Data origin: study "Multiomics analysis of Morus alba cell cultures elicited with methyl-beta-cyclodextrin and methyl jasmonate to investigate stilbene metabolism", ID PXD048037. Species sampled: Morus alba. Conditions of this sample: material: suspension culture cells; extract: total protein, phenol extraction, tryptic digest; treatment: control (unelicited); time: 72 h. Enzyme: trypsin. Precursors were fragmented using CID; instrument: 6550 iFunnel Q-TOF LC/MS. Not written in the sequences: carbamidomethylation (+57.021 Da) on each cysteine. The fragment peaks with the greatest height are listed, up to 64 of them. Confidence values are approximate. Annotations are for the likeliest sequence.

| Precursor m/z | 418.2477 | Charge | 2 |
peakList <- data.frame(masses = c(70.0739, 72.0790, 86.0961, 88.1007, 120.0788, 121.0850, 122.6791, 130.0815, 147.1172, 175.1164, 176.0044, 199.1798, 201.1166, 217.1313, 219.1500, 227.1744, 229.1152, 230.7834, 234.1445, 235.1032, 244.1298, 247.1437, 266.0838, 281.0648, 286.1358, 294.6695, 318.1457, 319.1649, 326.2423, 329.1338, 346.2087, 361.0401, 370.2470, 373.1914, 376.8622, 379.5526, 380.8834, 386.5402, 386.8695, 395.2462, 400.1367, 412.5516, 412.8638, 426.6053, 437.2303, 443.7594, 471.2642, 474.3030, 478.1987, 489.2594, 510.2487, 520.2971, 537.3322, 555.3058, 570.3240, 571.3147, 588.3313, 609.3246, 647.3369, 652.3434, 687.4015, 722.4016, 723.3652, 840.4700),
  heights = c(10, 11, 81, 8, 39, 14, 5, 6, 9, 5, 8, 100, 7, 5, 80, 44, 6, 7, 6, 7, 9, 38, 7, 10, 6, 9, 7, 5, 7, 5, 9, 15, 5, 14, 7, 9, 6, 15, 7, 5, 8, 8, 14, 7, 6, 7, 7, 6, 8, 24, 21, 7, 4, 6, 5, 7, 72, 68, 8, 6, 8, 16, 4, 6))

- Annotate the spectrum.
  72.0790 [imm(V)] | 86.0961 [imm(L/I)] | 120.0788 [imm(F)] | 199.1798 [a(2)] | 227.1744 [b(2)] | 234.1445 [y(2)] | 326.2423 [b(3)] | 510.2487 [y(4)] | 609.3246 [y(5)] | 722.4016 [y(6)]

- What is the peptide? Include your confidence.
  IIVEFSK
Match confidence: 85%

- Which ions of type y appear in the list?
  y2, y4, y5 and y6.